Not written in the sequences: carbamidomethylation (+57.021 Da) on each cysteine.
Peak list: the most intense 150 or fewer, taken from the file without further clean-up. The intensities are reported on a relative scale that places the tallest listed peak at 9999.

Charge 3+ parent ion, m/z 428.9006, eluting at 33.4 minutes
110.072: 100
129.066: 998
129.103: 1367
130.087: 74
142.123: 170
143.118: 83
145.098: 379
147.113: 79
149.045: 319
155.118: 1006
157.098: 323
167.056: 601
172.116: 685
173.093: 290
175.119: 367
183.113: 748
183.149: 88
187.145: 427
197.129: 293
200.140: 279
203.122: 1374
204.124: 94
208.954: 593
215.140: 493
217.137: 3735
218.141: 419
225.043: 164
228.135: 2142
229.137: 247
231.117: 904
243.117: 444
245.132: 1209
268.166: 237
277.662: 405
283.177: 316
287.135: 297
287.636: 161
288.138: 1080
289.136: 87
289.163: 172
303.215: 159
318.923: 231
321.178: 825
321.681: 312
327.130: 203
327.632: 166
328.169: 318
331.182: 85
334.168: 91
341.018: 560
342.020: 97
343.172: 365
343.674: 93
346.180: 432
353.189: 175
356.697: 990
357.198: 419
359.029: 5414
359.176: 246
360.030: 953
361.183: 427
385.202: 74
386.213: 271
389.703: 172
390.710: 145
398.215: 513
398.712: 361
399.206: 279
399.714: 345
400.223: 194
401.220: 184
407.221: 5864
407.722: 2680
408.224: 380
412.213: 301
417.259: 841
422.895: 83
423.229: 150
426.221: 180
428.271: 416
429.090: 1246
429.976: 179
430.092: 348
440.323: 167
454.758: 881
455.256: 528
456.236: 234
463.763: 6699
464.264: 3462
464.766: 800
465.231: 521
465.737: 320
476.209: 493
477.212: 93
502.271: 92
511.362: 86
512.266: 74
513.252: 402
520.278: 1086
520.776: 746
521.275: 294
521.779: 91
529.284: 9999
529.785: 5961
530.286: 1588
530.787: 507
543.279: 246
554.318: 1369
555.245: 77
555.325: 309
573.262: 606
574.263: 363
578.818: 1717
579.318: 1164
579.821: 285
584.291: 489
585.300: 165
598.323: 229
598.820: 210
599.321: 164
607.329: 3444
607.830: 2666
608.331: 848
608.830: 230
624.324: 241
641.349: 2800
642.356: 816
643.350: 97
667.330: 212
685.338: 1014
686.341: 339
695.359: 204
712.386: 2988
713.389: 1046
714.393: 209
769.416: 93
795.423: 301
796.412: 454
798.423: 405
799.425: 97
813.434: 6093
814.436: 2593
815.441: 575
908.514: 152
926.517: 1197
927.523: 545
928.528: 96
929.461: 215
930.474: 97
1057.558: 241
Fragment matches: 529.28: y9(2+), 463.76: y8(2+), 813.43: y7, 529.79: y9(2+) M+1, 407.22: y7(2+), 217.14: internal-MI-28, 464.26: y8(2+) M+1, 607.33: y11(2+), 712.39: y6, 641.35: y5, 407.72: y7(2+) M+1, 607.83: y11(2+) M+1, 814.44: y7 M+1, 228.14: b3, 578.82: y10(2+), 530.29: y9(2+) M+2, 203.12: internal-VM-28, 554.32: y4, 129.10: y1-18, 245.13: internal-MI, 926.52: y8, 579.32: y10(2+) M+1, 520.28: y9-18(2+), 288.14: internal-GVM, 713.39: y6 M+1, 129.07: b2, 356.70: y6(2+), 231.12: internal-VM, 454.76: y8-18(2+), 608.33: y11(2+) M+2, 417.26: y3, 321.18: y5(2+), 642.36: y5 M+1, 464.77: y8(2+) M+2, 520.78: y9-18(2+) M+1, 815.44: y7 M+2, 927.52: y8 M+1, 455.26: y8-18(2+) M+1, 398.22: y7-18(2+), 530.79: y9(2+) M+3, 215.14: internal-IT, 796.41: y7-17, 346.18: internal-MIT, 187.15: internal-IT-28, 357.20: y6(2+) M+1, 218.14: internal-MI-28 M+1, 277.66: y4(2+), 408.22: y7(2+) M+2, 145.10: internal-TA-28, 157.10: internal-GV, 328.17: internal-MIT-18, 321.68: y5(2+) M+1, 555.33: y4 M+1, 795.42: y7-18, 521.28: y9-18(2+) M+2, 197.13: internal-IT-18, 173.09: internal-TA, 579.82: y10(2+) M+2, 200.14: a3, 386.21: y10(3+), 229.14: b3 M+1, 359.18: b4, 1057.56: y9, 624.32: y5-17, 608.83: y11(2+) M+3, 598.32: y11-18(2+), 598.82: y11-18(2+) M+1, 714.39: y6 M+2, 695.36: y6-17, 401.22: internal-GVMI, 353.19: y9(3+), 599.32: y11-18(2+) M+2, 303.22: y2, 908.51: y8-18, 423.23: precursor-17(3+), 110.07: immonium H, 928.53: y8 M+2, 204.12: internal-VM-28 M+1, 521.78: y9-18(2+) M+3, 331.18: a4, 422.90: precursor-18(3+), 147.11: y1, 130.09: y1-17
Interpretation: AGVMITASHNRK
Est. probability: 0.99
Other candidates: none
Chemical formula: C53H93N19O16S
Monoisotopic mass: 1283.6768 Da
Error: +2.4 ppm
Cleavages seen: 11 of 11
Protein's organism: Homo sapiens
Neutral mass: 1283.680 Da

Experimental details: Organism(s): Homo sapiens. MS/MS fragmentation: HCD.